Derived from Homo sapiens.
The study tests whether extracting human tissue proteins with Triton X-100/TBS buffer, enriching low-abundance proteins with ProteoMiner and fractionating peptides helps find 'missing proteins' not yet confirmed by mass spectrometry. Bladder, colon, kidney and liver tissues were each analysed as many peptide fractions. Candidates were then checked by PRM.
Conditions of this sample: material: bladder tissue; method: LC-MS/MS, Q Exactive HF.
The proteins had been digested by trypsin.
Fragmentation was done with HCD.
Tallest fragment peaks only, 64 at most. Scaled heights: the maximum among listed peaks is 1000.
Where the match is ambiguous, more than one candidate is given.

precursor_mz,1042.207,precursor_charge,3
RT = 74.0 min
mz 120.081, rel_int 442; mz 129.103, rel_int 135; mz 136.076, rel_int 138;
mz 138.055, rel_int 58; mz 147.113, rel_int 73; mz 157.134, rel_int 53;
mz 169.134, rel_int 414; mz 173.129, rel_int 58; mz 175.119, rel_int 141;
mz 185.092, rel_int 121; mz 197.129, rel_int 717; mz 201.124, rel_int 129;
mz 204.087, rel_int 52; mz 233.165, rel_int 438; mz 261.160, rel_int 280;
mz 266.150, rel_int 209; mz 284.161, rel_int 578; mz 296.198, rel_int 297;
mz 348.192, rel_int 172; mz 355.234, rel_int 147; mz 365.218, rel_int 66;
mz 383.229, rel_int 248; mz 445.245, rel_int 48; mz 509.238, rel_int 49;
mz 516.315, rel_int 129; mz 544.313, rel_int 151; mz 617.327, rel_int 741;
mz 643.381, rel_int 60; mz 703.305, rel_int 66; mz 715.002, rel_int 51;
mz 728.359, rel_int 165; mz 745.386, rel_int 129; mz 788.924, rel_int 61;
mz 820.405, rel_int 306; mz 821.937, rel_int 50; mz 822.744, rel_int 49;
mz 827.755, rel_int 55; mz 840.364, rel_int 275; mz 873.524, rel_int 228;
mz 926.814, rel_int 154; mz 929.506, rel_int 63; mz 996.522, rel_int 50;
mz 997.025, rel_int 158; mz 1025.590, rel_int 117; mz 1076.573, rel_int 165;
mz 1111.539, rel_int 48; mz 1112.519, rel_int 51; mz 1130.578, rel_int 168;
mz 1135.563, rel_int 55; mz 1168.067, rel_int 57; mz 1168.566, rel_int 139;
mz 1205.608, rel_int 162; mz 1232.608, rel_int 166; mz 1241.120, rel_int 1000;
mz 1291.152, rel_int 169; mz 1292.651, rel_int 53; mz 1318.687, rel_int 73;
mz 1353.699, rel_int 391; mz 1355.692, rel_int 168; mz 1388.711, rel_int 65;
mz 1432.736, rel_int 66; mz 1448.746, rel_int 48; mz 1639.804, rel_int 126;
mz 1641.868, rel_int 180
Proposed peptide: FLSPVVPNYDNVHPNYHKEPFLQQLK with an M+1 precursor, probability 0.90
Calculated mass: 3122.5978 Da | Explained intensity: 47% | Measured neutral mass: 3123.599 Da (M+1 peak)
Fragment ions: 120.08 is imm. F | 129.10 is y1-H2O | 136.08 is imm. Y | 147.11 is y1 | 233.17 is a2 | 261.16 is b2 | 266.15 is internal SPV-H2O | 284.16 is internal SPV | 296.20 is internal PVV | 348.19 is b3 | 383.23 is internal SPVV | 445.25 is b4 | 516.32 is y4 | 544.31 is b5 | 643.38 is b6 | 703.31 is internal PNYDNV | 873.52 is y7 | 996.52 is y16^2+ | 997.03 is y16^2+ 13C | 1135.56 is y18^2+ | 1232.61 is y20-NH3^2+ | 1241.12 is y20^2+ | 1388.71 is y23^2+ | 1641.87 is y13